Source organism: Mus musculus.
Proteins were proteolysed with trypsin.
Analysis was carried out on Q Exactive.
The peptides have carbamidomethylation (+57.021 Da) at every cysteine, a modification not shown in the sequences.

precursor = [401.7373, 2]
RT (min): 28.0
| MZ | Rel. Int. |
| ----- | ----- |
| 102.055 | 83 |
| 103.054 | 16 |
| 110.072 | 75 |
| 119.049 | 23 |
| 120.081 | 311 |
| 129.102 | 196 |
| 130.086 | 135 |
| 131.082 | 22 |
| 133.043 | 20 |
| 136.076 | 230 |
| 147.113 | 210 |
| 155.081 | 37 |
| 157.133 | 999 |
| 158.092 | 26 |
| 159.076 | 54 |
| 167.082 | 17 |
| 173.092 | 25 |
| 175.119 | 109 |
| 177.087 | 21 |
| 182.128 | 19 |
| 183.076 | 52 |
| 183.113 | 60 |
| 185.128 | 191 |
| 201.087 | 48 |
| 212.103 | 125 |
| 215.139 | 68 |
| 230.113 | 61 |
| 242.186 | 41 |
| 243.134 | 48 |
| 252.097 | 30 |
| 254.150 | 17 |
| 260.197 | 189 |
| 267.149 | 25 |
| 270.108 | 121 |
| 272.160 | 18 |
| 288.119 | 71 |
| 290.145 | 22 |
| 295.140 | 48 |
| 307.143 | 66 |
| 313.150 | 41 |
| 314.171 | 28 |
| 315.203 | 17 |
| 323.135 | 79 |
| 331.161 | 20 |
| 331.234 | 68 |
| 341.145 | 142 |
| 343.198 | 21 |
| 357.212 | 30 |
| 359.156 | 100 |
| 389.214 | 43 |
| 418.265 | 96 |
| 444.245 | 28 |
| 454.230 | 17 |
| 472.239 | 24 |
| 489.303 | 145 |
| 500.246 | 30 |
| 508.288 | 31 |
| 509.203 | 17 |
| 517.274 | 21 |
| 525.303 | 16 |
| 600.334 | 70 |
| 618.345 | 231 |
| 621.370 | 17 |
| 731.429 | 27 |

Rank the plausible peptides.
{"ALEQTLK": "90%"}

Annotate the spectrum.
* 157.133 = a2
* 618.345 = y5
* 147.113 = y1
* 129.102 = y1-18
* 185.128 = b2
* 260.197 = y2
* 489.303 = y4
* 341.145 = int. EQT-18
* 130.086 = y1-17
* 212.103 = int. QT-18
* 359.156 = int. EQT
* 102.055 = imm. E
* 600.334 = y5-18
* 215.139 = int. TL
* 230.113 = int. QT
* 243.134 = int. LE
* 242.186 = y2-18
* 357.212 = y6-18(2+)
* 314.171 = b3
* 731.429 = y6
* 472.239 = int. LEQT
* 343.198 = int. QTL

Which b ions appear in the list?
b2 and b3.

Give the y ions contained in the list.
y1, y2, y4, y5 and y6.

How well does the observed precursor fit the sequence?
Since the calculated m/z is 401.7371, the error works out to +0.5 ppm.